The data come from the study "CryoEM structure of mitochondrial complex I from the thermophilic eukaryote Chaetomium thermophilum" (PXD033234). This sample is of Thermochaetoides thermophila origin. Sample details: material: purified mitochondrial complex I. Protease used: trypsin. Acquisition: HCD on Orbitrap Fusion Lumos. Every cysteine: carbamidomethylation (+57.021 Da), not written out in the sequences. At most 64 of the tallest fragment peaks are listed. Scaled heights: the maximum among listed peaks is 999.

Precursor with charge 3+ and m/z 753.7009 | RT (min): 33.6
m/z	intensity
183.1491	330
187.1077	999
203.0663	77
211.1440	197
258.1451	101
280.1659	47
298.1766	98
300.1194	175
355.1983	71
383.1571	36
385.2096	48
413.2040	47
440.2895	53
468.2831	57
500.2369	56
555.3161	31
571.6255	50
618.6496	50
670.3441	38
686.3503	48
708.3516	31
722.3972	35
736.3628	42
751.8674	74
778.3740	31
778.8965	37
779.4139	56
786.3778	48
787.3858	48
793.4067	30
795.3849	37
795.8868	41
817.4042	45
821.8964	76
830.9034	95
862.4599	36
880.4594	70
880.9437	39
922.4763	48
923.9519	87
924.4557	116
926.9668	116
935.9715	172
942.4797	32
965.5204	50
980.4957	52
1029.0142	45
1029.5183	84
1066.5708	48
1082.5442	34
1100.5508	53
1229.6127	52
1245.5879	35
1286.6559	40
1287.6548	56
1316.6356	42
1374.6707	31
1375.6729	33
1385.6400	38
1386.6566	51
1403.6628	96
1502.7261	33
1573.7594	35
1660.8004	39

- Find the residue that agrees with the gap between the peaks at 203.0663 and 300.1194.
  Gap of 97.0531 observed, consistent with residue mass 97.0528 for proline (P).

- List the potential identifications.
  {"SDPLSGISSEGYTGKGHIQSAPA": "99%"}

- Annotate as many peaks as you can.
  {"183.15": "internal PL-CO", "187.11": "y2", "203.07": "b2", "211.14": "internal PL", "258.15": "y3", "280.17": "internal PLS-H2O", "298.18": "internal PLS", "300.12": "b3", "355.20": "internal PLSG", "385.21": "a4", "413.20": "b4", "468.28": "internal PLSGI", "500.24": "b5", "555.32": "internal PLSGIS", "670.34": "b7", "686.35": "y21^3", "708.35": "y14^2", "751.87": "y15^2", "786.38": "y16-H2O^2", "795.38": "y16^2", "795.89": "y16^2 isotope", "923.95": "y19^2", "924.46": "y19^2 isotope", "965.52": "y10", "980.50": "y20^2", "1029.01": "y21^2", "1029.52": "y21^2 isotope", "1066.57": "y11", "1286.66": "y13", "1287.65": "y13 isotope", "1502.73": "y15"}